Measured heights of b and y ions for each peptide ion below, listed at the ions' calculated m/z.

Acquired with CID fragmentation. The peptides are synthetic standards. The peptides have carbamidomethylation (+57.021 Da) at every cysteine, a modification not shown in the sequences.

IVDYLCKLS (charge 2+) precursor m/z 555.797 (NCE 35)
213.1598 0.266 <b2>
219.1339 0.062 <y2>
328.1867 0.094 <b3>
347.2289 0.062 <y3>
392.2071 0.062 <y6++>
446.7335 0.031 <b7++>
449.7206 0.219 <y7++>
491.2500 0.188 <b4>
499.2548 0.500 <y8++>
503.2755 1.000 <b8++>
507.2596 0.359 <y4>
604.3341 0.141 <b5>
620.3436 0.109 <y5>
764.3647 0.078 <b6>
783.4069 0.109 <y6>
892.4597 0.312 <b7>
898.4339 0.484 <y7>
1005.5438 0.078 <b8>

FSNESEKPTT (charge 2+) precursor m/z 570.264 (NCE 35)
221.1132 0.053 <y2>
235.1077 0.107 <b2>
288.1554 0.040 <y5++>
318.1660 0.613 <y3>
331.6714 0.040 <y6++>
349.1506 0.133 <b3>
396.1927 0.053 <y7++>
446.2609 0.667 <y4>
453.2142 0.453 <y8++>
460.2114 0.187 <b8++>
478.1932 0.920 <b4>
496.7302 0.280 <y9++>
510.7353 0.680 <b9++>
565.2253 0.013 <b5>
575.3035 0.027 <y5>
662.3356 1.000 <y6>
694.2679 0.600 <b6>
791.3781 0.493 <y7>
822.3629 0.760 <b7>
905.4211 0.453 <y8>
919.4156 0.040 <b8>
992.4531 0.240 <y9>
1020.4633 0.373 <b9>

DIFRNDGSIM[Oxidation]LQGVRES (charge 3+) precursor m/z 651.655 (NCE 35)
229.1183 0.020 <b2>
235.0925 0.040 <y2>
338.1747 0.020 <y6++>
391.1936 0.680 <y3>
394.7167 0.090 <y7++>
453.2092 0.020 <b8++>
468.2344 0.190 <y8++>
490.2620 0.130 <y4>
509.7513 0.070 <b9++>
524.7764 0.080 <y9++>
532.2878 0.030 <b4>
547.2834 0.780 <y5>
568.2924 0.090 <y10++>
583.2690 0.460 <b10++>
639.8110 0.830 <b11++>
646.3307 0.010 <b5>
675.3420 0.370 <y6>
703.8403 0.570 <b12++>
711.3381 0.030 <y13++>
732.3510 0.300 <b13++>
761.3577 0.080 <b6>
781.8852 1.000 <b14++>
788.4261 0.280 <y7>
789.3887 0.130 <y14++>
818.3792 0.060 <b7>
859.9358 0.740 <b15++>
862.9229 0.230 <y15++>
905.4112 0.150 <b8>
919.4649 0.020 <y16++>
924.4571 0.410 <b16++>
935.4615 0.190 <y8>
1018.4952 0.180 <b9>
1048.5455 0.010 <y9>
1165.5306 0.090 <b10>
1278.6147 0.030 <b11>

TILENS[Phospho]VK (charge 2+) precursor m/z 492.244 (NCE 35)
147.1128 0.030 <y1>
215.1390 0.290 <b2>
246.1812 0.030 <y2>
264.1149 0.010 <y4++>
328.2231 0.050 <b3>
328.6362 0.010 <y5++>
385.1782 0.080 <y6++>
413.1796 0.050 <y3>
441.7202 0.020 <y7++>
457.2657 0.040 <b4>
527.2225 0.050 <y4>
656.2651 0.080 <y5>
738.3069 0.010 <b6>
769.3492 1.000 <y6>
837.3754 0.060 <b7>

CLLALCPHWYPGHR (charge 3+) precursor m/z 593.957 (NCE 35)
175.1190 0.020 <y1>
274.1220 0.150 <b2>
369.1993 0.020 <y3>
387.2061 0.210 <b3>
408.2010 0.020 <y6++>
458.2432 0.090 <b4>
466.2521 0.080 <y4>
476.7305 0.100 <y7++>
483.2384 0.030 <b8++>
525.2568 0.090 <y8++>
571.3272 0.070 <b5>
576.2781 0.330 <b9++>
605.2722 0.110 <y9++>
629.3154 0.030 <y5>
657.8098 0.030 <b10++>
661.8142 0.350 <y10++>
697.3328 0.680 <y11++>
731.3579 0.030 <b6>
753.8748 1.000 <y12++>
803.3763 0.040 <b13++>
810.4168 0.060 <y13++>
815.3947 0.060 <y6>
1049.5065 0.020 <y8>

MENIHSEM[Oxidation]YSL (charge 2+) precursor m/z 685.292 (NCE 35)
219.1339 0.070 <y2>
261.0904 0.040 <b2>
375.1333 0.030 <b3>
382.1973 0.050 <y3>
488.2173 0.020 <b4>
494.6968 0.060 <b8++>
529.2327 0.090 <y4>
555.2502 0.030 <y9++>
576.2285 0.260 <b9++>
619.7444 1.000 <b10++>
625.2762 0.090 <b5>
658.2753 0.030 <y5>
712.3083 0.020 <b6>
745.3073 0.040 <y6>
841.3509 0.060 <b7>
882.3662 0.060 <y7>
988.3863 0.190 <b8>
995.4503 0.020 <y8>
1109.4932 0.060 <y9>
1151.4496 0.250 <b9>
1238.5358 0.040 <y10>

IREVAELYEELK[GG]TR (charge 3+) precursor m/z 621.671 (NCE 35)
249.6554 0.030 <b4++>
259.6559 0.060 <y3++>
270.1924 0.020 <b2>
276.1666 0.370 <y2>
316.1979 0.080 <y4++>
349.6952 0.020 <b6++>
380.7192 0.030 <y5++>
399.2350 0.030 <b3>
406.2372 0.110 <b7++>
445.2405 0.080 <y6++>
487.7689 0.140 <b8++>
498.3035 0.060 <b4>
518.3045 1.000 <y3>
526.7722 0.320 <y7++>
552.2902 0.190 <b9++>
569.3406 0.130 <b5>
631.3886 0.530 <y4>
647.8355 0.020 <y9++>
673.3535 0.080 <b11++>
683.3541 0.020 <y10++>
698.3832 0.440 <b6>
732.8883 0.020 <y11++>
760.4312 0.600 <y5>
794.4225 0.250 <b12++>
797.4096 0.020 <y12++>
811.4672 0.790 <b7>
844.9464 0.140 <b13++>
875.4601 0.050 <y13++>
889.4738 0.480 <y6>
974.5306 0.330 <b8>
1052.5371 0.110 <y7>
1103.5731 0.130 <b9>
1232.6157 0.130 <b10>
1345.6998 0.050 <b11>

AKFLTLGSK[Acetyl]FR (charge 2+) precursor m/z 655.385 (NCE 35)
200.1394 0.060 <b2>
322.1874 0.090 <y2>
347.2078 0.100 <b3>
460.2918 0.190 <b4>
492.2929 0.090 <y3>
555.8190 0.030 <y9++>
561.3395 0.120 <b5>
579.3250 0.200 <y4>
619.8664 0.090 <y10++>
636.3464 1.000 <y5>
674.4236 0.270 <b6>
731.4450 0.100 <b7>
749.4304 0.480 <y6>
818.4771 0.040 <b8>
850.4781 0.710 <y7>
963.5622 0.400 <y8>
988.5826 0.080 <b9>
1110.6306 0.610 <y9>
1135.6510 0.060 <b10>

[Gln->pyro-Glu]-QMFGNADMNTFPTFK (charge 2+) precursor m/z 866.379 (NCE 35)
294.1812 0.040 <y2>
390.1482 0.030 <b3>
395.2289 0.030 <y3>
427.7240 0.020 <y7++>
447.1697 0.020 <b4>
492.2816 1.000 <y4>
493.2442 0.190 <y8++>
561.2126 0.050 <b5>
632.2497 0.310 <b6>
639.3501 0.220 <y5>
643.2977 0.020 <y11++>
671.8085 0.050 <y12++>
740.3978 0.110 <y6>
745.3427 0.140 <y13++>
747.2767 0.150 <b7>
810.8629 0.050 <y14++>
854.4407 0.180 <y7>
878.3171 0.070 <b8>
985.4811 0.120 <y8>
992.3600 0.050 <b9>
1093.4077 0.240 <b10>
1100.5081 0.250 <y9>
1171.5452 0.100 <y10>
1240.4762 0.140 <b11>
1285.5881 0.020 <y11>
1489.6780 0.020 <y13>
1585.6450 0.040 <b14>

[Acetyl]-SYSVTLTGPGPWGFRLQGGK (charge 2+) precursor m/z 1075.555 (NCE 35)
380.1452 0.090 <b3>
389.2143 0.020 <y4>
479.2137 0.050 <b4>
502.2984 0.040 <y5>
573.3143 0.030 <y10++>
580.2613 0.150 <b5>
601.8251 0.030 <y11++>
650.3515 0.120 <y12++>
658.3995 0.110 <y6>
678.8622 0.110 <y13++>
693.3454 0.010 <b6>
729.3860 0.170 <y14++>
785.9281 0.140 <y15++>
794.3931 0.070 <b7>
805.4679 0.060 <y7>
836.4519 0.260 <y16++>
851.4146 0.020 <b8>
862.4894 0.300 <y8>
885.9861 0.080 <y17++>
929.5021 0.150 <y18++>
948.4673 0.020 <b9>
1002.5023 0.080 <b19++>
1011.0338 0.280 <y19++>
1048.5687 0.060 <y9>
1145.6215 0.190 <y10>
1202.6429 0.110 <y11>
1299.6957 0.730 <y12>
1356.7172 1.000 <y13>
1457.7648 0.640 <y14>
1570.8489 0.140 <y15>
1648.8118 0.080 <b15>
1671.8966 0.180 <y16>
1761.8959 0.060 <b16>
1770.9650 0.020 <y17>
1889.9545 0.070 <b17>
1946.9760 0.010 <b18>

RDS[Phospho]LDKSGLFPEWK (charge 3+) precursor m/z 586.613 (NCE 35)
231.6210 0.010 <y3++>
272.1353 0.300 <b2>
276.6125 0.020 <b4++>
280.1474 0.020 <y4++>
333.1921 0.870 <y2>
334.1260 0.150 <b5++>
353.6816 0.040 <y5++>
398.1735 0.070 <b6++>
410.2236 0.020 <y6++>
438.7343 0.030 <y7++>
439.1337 0.050 <b3>
441.6895 0.080 <b7++>
462.2347 0.130 <y3>
470.2002 0.110 <b8++>
482.2504 0.040 <y8++>
526.7422 0.150 <b9++>
546.2979 0.320 <y9++>
552.2178 0.070 <b4>
559.2875 0.860 <y4>
600.2764 0.090 <b10++>
603.8113 0.050 <y10++>
648.8029 0.050 <b11++>
660.3533 0.170 <y11++>
667.2447 0.300 <b5>
706.3559 0.510 <y5>
713.3242 1.000 <b12++>
743.8525 0.230 <y12++>
795.3397 0.200 <b6>
801.3660 0.040 <y13++>
806.3638 0.140 <b13++>
819.4399 0.110 <y6>
876.4614 0.250 <y7>
939.3931 0.010 <b8>
963.4935 0.300 <y8>
1052.4772 0.040 <b9>
1199.5457 0.060 <b10>